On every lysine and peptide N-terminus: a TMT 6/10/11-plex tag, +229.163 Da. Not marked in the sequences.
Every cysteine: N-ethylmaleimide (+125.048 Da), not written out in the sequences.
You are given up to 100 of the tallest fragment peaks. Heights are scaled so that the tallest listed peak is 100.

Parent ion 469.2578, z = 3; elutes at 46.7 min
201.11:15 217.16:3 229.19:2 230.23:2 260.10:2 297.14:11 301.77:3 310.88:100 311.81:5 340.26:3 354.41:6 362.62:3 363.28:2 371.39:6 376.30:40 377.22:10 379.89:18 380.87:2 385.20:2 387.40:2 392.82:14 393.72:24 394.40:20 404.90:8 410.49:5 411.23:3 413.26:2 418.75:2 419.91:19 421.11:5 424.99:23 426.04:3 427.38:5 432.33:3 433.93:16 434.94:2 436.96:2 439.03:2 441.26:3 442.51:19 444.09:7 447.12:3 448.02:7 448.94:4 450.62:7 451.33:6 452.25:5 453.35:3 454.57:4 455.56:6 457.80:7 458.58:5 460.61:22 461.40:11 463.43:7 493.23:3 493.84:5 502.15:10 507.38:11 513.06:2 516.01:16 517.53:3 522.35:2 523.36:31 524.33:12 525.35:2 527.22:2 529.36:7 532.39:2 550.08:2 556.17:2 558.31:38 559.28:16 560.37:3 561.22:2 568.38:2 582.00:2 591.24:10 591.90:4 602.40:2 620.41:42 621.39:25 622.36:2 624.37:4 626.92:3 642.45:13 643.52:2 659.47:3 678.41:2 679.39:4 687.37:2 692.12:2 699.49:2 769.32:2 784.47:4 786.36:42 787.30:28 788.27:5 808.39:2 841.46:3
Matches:
* DVNCPFK: 0.95
Share of listed intensity explained: 49%; Bond coverage: 4 of 6; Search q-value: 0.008; Source protein: RNA transcription, translation and transport factor protein (RTRAF, Q9CQE8); Residues: 66-72; Residues the ladder does not order: D1-N3
Annotated peaks:
y1 376.30
y2 523.36
y3 620.41
y3++ 310.88
y4++ 424.99
b3 558.31
b4 786.36
b4++ 393.72
b5++ 442.51
b6++ 516.01
y1 M+1 377.22
y2 M+1 524.33
b3 M+1 559.28
b4 M+1 787.30

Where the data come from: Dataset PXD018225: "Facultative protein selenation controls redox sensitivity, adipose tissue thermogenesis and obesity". Species: Mus musculus. enzyme=trypsin. Spectra were recorded on LTQ Orbitrap Velos using CID fragmentation. Low-resolution MS/MS; allow 0.5 m/z on fragment masses.